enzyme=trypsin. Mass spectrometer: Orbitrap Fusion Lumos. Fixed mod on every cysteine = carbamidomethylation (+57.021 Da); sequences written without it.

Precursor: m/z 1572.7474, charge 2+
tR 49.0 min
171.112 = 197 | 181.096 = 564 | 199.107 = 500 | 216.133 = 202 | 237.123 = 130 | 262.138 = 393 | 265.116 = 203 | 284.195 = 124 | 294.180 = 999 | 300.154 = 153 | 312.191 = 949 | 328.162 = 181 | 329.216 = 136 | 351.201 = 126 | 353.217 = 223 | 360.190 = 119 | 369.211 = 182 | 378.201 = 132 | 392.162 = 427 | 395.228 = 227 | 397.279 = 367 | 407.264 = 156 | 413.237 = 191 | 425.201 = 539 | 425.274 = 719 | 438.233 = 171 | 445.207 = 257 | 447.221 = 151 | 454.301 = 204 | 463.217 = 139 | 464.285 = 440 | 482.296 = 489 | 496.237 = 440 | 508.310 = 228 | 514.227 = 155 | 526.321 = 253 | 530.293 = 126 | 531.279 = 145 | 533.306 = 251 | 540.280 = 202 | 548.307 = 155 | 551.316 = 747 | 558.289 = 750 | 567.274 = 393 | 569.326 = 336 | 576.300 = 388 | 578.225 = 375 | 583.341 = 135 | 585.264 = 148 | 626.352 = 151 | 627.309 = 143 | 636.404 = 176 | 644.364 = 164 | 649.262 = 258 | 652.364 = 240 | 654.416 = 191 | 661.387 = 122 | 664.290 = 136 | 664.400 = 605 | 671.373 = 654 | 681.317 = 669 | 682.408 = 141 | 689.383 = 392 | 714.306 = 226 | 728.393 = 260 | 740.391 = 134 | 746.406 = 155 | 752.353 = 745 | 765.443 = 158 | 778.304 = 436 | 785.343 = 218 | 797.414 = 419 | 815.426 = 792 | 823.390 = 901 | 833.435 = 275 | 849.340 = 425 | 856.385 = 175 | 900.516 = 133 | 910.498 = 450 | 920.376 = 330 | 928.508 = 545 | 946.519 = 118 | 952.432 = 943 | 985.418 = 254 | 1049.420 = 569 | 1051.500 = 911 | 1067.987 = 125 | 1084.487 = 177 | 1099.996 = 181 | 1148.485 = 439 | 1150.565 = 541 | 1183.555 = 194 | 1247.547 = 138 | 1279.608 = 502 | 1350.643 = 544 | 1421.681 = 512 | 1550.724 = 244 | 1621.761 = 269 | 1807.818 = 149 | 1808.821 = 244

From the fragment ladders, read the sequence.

The precursor ion at m/z 1572.7474 carries charge 2+, so its neutral mass is 3143.480 Da.

y ladder as read from the C-terminus, with water plus a proton (19.018) as the base:
y2 262.138: +243.120 = possibly D + K, or G + W, or R + S (order not shown)
y3 425.201: +163.063 = Y
y4 496.237: +71.036 = A
y5 567.274: +71.037 = A
y6 681.317: +114.043 = N
y7 752.353: +71.036 = A
y8 823.390: +71.037 = A
y9 952.432: +129.042 = E
y10 1051.500: +99.068 = V
y11 1150.565: +99.065 = V
y12 1279.608: +129.043 = E
y13 1350.643: +71.035 = A
y14 1421.681: +71.038 = A
y15 1550.724: +129.043 = E
y16 1621.761: +71.037 = A
y18 1807.818: +186.057 = possibly A + D, or E + G (order not shown)
Taking the last y ion from MH+ leaves 1336.67 = a gap, not read here

b ions: N-terminus first, starting mass one proton (1.007):
b2 265.116: +264.109 = possibly T + Y (order not shown)
b4 463.217: +198.101 = possibly P + T (order not shown)
b5 576.300: +113.083 = L/I
b6 689.383: +113.083 = L/I
b7 746.406: +57.023 = G
b8 833.435: +87.029 = S
b9 946.519: +113.084 = L/I

Joining the ladders at b 946.519 and y 1807.818: 391.16 = a gap, not read here

So far the sequence reads [gap 264.109][gap 198.101]LLGSL[gap 391.16][gap 186.057]AEAAEVVEAANAAY[gap 243.120], with masses in place of the unread parts. I and L are not distinguished.

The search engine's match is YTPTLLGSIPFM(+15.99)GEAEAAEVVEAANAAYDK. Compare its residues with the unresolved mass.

264.109: YT, 264.111 by calculation
198.101: PT, 198.100 by calculation
391.16: PFM(+15.99), 391.157 by calculation
186.057: GE, 186.064 by calculation
243.120: DK, 243.122 by calculation
Calculated mass 3143.501 Da; observed 3143.480 Da.

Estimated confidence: almost certain
Fragment ions:
- 294.18: internal PTL-18
- 312.19: internal PTL
- 952.43: y9
- 1051.50: y10
- 823.39: y8
- 815.43: b8-18
- 558.29: b5-18
- 752.35: y7
- 425.27: internal PTLL
- 681.32: y6
- 671.37: b6-18
- 181.10: internal TP-18
- 928.51: b9-18
- 1350.64: y13
- 1150.57: y11
- 425.20: y3
- 1421.68: y14
- 1279.61: y12
- 199.11: internal TP
- 482.30: internal PTLLG
- 496.24: y4
- 392.16: internal PFM(+15.99)
- 262.14: y2
- 567.27: y5
- 689.38: b6
- 576.30: b5
- 578.23: internal PFM(+15.99)GE
- 569.33: internal PTLLGS
- 833.44: b8
- 1621.76: y16
- 728.39: b7-18
- 649.26: internal PFM(+15.99)GEA
- 445.21: b4-18
- 1550.72: y15
- 1808.82: y18 iso1
- 265.12: b2
- 171.11: internal LG
- 413.24: internal TPTL
- 328.16: internal AANA
- 1100.00: y21^2
- 548.31: a5
- 746.41: b7
- 300.15: internal TPT
- 1807.82: y18
- 463.22: b4
- 664.29: y6-17
- 237.12: a2
- 1067.99: y21-64^2
- 284.20: internal LLG
- 661.39: a6
- 946.52: b9